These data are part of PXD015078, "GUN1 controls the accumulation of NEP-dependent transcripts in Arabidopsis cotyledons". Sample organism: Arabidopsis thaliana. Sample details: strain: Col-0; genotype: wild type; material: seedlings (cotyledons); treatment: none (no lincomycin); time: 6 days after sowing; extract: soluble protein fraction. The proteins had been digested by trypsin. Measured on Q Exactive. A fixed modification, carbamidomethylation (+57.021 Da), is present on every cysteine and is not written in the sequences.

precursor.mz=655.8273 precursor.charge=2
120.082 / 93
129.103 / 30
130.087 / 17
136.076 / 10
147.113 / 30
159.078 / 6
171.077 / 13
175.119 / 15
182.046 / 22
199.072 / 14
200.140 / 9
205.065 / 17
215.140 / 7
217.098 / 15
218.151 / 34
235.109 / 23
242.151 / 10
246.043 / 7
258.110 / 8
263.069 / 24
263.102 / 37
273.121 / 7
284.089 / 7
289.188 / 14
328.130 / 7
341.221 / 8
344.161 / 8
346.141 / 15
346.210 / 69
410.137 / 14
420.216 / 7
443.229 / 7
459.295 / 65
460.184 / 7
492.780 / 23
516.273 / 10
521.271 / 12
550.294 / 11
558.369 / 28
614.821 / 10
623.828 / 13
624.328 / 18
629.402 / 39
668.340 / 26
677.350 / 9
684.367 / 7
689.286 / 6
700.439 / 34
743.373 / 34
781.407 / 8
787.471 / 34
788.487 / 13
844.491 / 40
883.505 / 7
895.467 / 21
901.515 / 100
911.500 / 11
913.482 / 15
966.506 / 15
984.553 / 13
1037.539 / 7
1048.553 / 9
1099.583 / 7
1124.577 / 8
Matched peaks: 147.113 is y1, 218.151 is y2, 289.188 is y3, 346.210 is y4, 459.295 is y5, 558.369 is y6, 629.402 is y7, 700.439 is y8, 787.471 is y9, 844.491 is y10, 901.515 is y11, 1048.553 is y12, 263.102 is b2, 410.137 is b3, 129.103 is y1-H2O, 130.087 is y1-NH3, 200.140 is y2-H2O, 883.505 is y11-H2O, 984.553 is y12-CH4SO, 1099.583 is y13-CH4SO, 346.141 is b3-CH4SO, 460.184 is b5-CH4SO, 235.109 is a2, 623.828 is precursor-CH4SO++, 159.078 is int(SA), 205.065 is int(M(ox)G), 242.151 is int(AAV), 263.069 is int(DM(ox)), 273.121 is int(GGSA), 341.221 is int(AVLG), 120.082 is immonium F, 624.328 is precursor-CH4SO++ iso1
Proposed sequence: FDM(ox)GGSAAVLGAAK (confidence 0.99)
Modified residues: oxidation on M3
Precursor error: +4.9 ppm
Explained intensity: 69%
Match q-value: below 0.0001
Order not shown by the fragments: F1-D2